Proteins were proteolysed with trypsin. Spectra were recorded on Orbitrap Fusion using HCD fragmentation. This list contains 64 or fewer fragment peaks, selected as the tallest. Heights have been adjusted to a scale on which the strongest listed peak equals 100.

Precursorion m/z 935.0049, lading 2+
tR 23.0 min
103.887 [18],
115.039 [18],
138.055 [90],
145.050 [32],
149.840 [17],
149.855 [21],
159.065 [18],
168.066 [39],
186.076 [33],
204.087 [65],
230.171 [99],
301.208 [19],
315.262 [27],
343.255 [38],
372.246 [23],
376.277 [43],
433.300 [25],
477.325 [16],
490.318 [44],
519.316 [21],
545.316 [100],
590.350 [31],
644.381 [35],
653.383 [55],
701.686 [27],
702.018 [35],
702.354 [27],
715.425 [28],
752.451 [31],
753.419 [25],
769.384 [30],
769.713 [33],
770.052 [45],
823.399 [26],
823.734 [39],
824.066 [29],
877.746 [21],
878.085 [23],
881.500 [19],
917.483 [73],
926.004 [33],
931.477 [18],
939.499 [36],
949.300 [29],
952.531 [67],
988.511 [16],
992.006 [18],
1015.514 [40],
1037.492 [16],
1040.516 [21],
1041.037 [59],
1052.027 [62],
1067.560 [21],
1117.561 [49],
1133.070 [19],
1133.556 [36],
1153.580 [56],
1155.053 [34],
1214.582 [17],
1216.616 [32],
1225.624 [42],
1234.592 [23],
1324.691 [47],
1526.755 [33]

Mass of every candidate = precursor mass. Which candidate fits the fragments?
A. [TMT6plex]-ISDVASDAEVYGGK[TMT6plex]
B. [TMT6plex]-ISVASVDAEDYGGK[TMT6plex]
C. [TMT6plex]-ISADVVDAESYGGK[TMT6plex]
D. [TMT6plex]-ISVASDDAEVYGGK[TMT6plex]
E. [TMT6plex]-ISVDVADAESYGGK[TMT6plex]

Candidate A, [TMT6plex]-ISDVASDAEVYGGK[TMT6plex]. The counts of b and y ions that match are 19 for A, 7 for B, 8 for C, 14 for D and 9 for E.

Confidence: 99%
Assigned peaks: [(230.17, "tag ion"), (315.26, "a1"), (343.26, "b1"), (376.28, "y1"), (433.30, "y2"), (490.32, "y3"), (545.32, "b3"), (644.38, "b4"), (653.38, "y4"), (715.43, "b5"), (752.45, "y5"), (881.50, "y6"), (917.48, "b7"), (926.00, "precursor-H2O²⁺"), (952.53, "y7"), (988.51, "b8"), (1067.56, "y8"), (1117.56, "b9"), (1216.62, "b10"), (1225.62, "y10"), (1324.69, "y11"), (1526.76, "y13")]